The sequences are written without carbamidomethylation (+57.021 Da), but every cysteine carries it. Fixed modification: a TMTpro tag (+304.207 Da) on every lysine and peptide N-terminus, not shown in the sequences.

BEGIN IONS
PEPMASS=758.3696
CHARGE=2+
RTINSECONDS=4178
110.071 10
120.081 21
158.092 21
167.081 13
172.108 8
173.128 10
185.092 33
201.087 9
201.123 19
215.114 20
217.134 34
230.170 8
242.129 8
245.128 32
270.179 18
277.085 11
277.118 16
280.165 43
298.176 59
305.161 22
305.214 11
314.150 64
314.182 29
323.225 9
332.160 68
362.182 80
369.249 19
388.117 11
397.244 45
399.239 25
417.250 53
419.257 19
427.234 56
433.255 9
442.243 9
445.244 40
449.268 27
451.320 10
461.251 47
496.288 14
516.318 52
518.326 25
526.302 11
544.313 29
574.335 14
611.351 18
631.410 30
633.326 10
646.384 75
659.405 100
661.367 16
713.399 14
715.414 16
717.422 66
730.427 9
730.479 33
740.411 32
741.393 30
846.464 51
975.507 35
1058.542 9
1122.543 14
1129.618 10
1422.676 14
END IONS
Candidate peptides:
1. NVQAEEM[+15.9949]VEF [confident]
PTMs: oxidation on M7
Monoisotopic mass: 1514.7248 Da
Share of listed intensity explained: 19%
Measured neutral mass: 1514.725 Da
Residues the ladder does not order: V8-F10
Ions assigned: imm. F = 120.08; y2-H2O+ = 277.12; whole tag = 305.21; b1+ = 419.26; b2+ = 518.33; b3+ = 646.38; b4+ = 717.42; b5+ = 846.46; b6+ = 975.51; b7-CH4SO+ = 1058.54; b7+ = 1122.54

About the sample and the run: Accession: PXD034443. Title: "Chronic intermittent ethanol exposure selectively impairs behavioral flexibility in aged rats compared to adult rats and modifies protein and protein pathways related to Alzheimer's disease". Sample: Rattus norvegicus. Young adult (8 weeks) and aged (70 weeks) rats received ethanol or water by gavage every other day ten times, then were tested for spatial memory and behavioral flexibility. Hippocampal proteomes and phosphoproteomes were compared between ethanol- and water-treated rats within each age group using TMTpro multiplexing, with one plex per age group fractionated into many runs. Sample conditions: material: hippocampus; time: aged (70 weeks old at start); tmt mix: ethanol gavage and water gavage rats; fraction: 5. Protease used: trypsin. Acquisition instrument: Q Exactive HF.